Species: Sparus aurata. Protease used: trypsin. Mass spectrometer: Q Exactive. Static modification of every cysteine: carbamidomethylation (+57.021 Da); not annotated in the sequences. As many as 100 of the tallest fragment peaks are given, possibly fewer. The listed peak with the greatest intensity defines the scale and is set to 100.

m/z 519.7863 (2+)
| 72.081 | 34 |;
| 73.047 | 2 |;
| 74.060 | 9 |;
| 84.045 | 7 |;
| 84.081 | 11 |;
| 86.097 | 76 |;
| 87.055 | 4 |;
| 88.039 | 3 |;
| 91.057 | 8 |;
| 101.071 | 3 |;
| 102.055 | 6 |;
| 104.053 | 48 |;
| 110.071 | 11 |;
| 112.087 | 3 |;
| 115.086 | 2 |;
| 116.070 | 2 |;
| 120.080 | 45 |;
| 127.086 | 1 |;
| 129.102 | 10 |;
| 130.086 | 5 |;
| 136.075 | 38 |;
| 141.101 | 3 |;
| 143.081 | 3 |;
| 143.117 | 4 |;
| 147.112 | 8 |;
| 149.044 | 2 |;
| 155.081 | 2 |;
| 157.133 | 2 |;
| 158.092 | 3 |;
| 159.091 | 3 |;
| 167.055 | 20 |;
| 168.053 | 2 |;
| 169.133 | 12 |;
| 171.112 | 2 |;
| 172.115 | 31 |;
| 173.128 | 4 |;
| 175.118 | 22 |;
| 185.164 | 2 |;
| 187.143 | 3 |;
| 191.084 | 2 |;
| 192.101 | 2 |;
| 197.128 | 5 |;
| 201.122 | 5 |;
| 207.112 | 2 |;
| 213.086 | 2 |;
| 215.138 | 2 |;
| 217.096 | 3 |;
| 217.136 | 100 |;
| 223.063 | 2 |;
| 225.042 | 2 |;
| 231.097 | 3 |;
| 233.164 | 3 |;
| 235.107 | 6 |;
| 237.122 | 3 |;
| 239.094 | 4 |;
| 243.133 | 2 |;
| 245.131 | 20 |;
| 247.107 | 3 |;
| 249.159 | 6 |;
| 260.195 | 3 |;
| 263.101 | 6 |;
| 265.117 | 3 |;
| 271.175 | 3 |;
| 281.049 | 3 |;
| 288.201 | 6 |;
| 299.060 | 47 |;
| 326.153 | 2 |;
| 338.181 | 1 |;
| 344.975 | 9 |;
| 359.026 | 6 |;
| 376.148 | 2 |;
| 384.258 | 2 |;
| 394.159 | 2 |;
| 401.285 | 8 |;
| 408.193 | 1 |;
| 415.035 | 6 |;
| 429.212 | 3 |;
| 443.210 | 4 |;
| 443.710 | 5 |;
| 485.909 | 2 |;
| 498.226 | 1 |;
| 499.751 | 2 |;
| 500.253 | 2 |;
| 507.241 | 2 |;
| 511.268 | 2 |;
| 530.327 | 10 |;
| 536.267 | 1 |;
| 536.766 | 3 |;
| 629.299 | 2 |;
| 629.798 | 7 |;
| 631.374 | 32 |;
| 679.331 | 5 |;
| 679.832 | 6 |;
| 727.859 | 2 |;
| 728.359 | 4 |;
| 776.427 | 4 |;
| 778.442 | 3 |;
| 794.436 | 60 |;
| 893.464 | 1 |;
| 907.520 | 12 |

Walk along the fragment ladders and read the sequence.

Precursor record: m/z 519.7863 | charge 2+ | neutral mass 1037.558 Da.

y ions, from the C-terminus, starting at water plus a proton (19.018):
y1 175.118: +156.100 = R
y2 288.201: +113.083 = L/I
y3 401.285: +113.084 = L/I
y4 530.327: +129.042 = E
y5 631.374: +101.047 = T
y6 794.436: +163.062 = Y
y7 907.520: +113.084 = L/I
MH+ minus the last y ion: 131.05 = M

b series, N-terminal residue first, counted from a proton (1.007):
b2 245.131: +244.124 = a gap, perhaps F + P, or L/I + M
b3 408.193: +163.062 = Y

So the match is MLYTELLR, and its mass works out to 1037.558 Da. These steps cannot tell L from I.

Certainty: almost certain, 99%
Ion assignments:
| m/z | ion |
|---|---|
| 217.136 | a2+ |
| 86.097 | immonium L/I |
| 794.436 | y6+ |
| 104.053 | immonium M |
| 136.075 | immonium Y |
| 631.374 | y5+ |
| 175.118 | y1+ |
| 245.131 | b2+ |
| 907.520 | y7+ |
| 530.327 | y4+ |
| 74.060 | immonium T |
| 401.285 | y3+ |
| 84.045 | immonium E-H2O |
| 288.201 | y2+ |
| 102.055 | immonium E |
| 776.427 | y6-H2O+ |
| 158.092 | y1-NH3+ |
| 237.122 | internal YT-CO |
| 112.087 | immonium R-NH3 |
| 271.175 | y2-NH3+ |
| 247.107 | internal YT-H2O |
| 265.117 | internal YT |
| 231.097 | internal TE |
| 215.138 | internal EL-CO |
| 376.148 | internal YTE-H2O |
| 394.159 | internal YTE |
| 213.086 | internal TE-H2O |
| 243.133 | internal EL |
| 511.268 | precursor-NH3++ |
| 384.258 | y3-NH3+ |
| 507.241 | internal LYTE |
| 408.193 | b3+ |